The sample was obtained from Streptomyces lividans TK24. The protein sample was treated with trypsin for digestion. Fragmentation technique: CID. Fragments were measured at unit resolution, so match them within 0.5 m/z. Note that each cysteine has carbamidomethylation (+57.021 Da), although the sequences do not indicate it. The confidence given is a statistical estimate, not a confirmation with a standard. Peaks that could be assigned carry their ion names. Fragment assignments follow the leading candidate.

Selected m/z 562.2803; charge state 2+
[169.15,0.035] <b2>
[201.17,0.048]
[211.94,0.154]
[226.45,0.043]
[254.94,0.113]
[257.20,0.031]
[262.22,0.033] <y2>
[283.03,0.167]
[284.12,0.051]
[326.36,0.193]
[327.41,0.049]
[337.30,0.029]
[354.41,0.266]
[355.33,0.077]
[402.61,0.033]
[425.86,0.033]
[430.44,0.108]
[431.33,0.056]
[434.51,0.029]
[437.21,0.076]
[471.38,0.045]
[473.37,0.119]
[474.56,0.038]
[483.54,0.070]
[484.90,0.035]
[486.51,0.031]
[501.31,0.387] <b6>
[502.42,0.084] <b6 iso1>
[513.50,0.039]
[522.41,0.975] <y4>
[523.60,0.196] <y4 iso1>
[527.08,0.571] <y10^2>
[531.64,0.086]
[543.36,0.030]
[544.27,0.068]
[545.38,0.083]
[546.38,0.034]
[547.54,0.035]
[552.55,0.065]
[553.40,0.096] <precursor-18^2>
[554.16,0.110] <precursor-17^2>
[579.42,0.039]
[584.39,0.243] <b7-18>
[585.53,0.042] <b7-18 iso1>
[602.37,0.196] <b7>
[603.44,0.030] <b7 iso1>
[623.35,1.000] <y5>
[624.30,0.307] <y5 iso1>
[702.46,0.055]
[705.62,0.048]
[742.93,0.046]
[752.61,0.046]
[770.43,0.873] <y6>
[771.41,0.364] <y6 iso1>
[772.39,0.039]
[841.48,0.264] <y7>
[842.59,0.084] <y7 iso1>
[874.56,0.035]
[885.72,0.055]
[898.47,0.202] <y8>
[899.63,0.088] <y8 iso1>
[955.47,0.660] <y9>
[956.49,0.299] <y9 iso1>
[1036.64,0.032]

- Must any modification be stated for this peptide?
  Nope.

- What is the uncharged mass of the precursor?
  In daltons, 1122.546, from (m/z − 1.00728) × 2.

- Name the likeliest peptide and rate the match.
  APGGAFTPYSR - very high, 99%

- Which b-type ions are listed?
  b2, b6 and b7.

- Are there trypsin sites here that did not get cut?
  No, none.

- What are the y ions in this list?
  y2, y4, y5, y6, y7, y8, y9 and y10.